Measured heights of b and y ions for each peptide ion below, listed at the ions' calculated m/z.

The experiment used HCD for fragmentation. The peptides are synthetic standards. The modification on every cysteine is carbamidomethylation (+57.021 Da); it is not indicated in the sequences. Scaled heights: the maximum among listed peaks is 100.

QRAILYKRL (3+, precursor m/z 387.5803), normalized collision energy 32
132.102 4 y1
143.087 1 b2 2+
178.606 4 b3 2+
235.148 2 b4 2+
285.167 14 b2
288.203 10 y2
290.184 7 y4 2+
346.726 3 y5 2+
356.204 51 b3
416.298 47 y3
469.288 76 b4
515.319 4 b8 2+
516.837 2 y8 2+
579.361 100 y4
582.372 22 b5
692.445 28 y5
745.436 1 b6

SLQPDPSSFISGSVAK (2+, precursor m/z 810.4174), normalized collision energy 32
147.113 8 y1
201.123 43 b2
218.150 15 y2
317.218 3 y3
329.182 19 b3
404.250 3 y4
461.272 9 y5
540.290 32 y11 2+
548.304 29 y6
597.804 4 y12 2+
646.330 11 y13 2+
661.388 17 y7
808.456 15 y8
895.488 17 y9
959.447 6 b9
982.520 10 y10
1079.573 82 y11
1194.600 9 y12
1291.653 100 y13
1402.685 3 b14

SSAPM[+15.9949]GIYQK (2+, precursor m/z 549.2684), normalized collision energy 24
147.113 3 y1
175.071 5 b2
246.108 3 b3
275.171 1 y2
426.718 100 y7 2+
438.235 6 y3
462.236 33 y8 2+
505.752 1 y9 2+
608.340 5 y5
660.302 2 b7
755.376 3 y6
852.428 40 y7
923.466 6 y8
951.424 1 b9